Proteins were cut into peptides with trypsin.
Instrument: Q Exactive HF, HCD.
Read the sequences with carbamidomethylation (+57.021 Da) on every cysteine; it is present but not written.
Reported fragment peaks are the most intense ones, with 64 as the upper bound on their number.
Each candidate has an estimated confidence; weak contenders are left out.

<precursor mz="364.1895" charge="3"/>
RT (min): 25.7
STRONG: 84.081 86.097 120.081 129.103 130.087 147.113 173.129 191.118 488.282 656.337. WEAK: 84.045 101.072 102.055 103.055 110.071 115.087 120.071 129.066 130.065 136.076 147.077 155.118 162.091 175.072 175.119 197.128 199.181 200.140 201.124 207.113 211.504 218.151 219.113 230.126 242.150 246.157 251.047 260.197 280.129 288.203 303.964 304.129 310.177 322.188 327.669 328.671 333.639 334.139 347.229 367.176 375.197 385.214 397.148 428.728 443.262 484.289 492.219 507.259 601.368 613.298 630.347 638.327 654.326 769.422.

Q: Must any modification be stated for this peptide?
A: No, nothing to report.

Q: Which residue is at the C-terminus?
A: Lysine, written K.

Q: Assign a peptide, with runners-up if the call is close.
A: FSSLGDHSLK
Match confidence: 99%
Also possible: -

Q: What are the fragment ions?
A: 147.113 (y1 +K), 260.197 (y2 +L), 347.229 (y3 +S), 484.289 (y4 +H), 656.337 (y6 +GD), 328.671 (y6²⁺), 769.422 (y7 +L), 385.214 (y7²⁺), 428.728 (y8²⁺ +S), 129.103 (y1-H2O), 130.087 (y1-NH3), 638.327 (y6-H2O), 304.129 (b3-H2O), 207.113 (a2), 147.077 (SS-CO internal), 173.129 (SL-CO internal), 175.072 (SS internal), 201.124 (SL internal), 397.148 (GDHS internal), 84.081 (imm K-NH3), 86.097 (imm L/I), 110.071 (imm H), 120.081 (imm F)

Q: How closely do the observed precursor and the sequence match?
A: From the calculated m/z, 364.1891, an error of +1.1 ppm follows.

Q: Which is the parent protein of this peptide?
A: Microtubule-associated protein (Map4, A0A0G2JFH2), residues 835 to 844.